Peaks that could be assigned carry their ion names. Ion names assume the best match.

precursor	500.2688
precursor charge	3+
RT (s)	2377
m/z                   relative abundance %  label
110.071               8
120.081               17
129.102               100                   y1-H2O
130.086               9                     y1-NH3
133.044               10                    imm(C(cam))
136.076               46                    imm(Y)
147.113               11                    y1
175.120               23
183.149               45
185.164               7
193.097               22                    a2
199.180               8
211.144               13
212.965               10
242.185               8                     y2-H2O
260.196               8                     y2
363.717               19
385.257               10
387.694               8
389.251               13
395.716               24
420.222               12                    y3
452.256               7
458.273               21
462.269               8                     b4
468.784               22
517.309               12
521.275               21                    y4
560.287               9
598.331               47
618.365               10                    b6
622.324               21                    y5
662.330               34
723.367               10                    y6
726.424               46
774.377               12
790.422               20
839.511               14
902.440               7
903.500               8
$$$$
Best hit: GYKLVGASTTTC(cam)LK
How sure: 99%
Modifications: carbamidomethylation on C12
Molecular formula: C65H111N17O21S
Calculated mass: 1497.7861 Da
Error: -1.0 ppm
Intensity explained: 39%
Cleavages seen: 8 of 13
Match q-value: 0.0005
From protein: Sushi, von Willebrand factor type A, EGF and pentraxin domain-containing protein 1 (DPMN_082738, A0A9D3Y9T2)
Protein positions: 2410-2423
Taxon: Dreissena polymorpha
Order taken from the database: G1-L4, V5-G6, A7-S8

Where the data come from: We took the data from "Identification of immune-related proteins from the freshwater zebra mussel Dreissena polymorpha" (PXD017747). In terms of species, the sample is from Dreissena polymorpha. Proteolysis was carried out with trypsin. Note that the instrument was Q Exactive HF.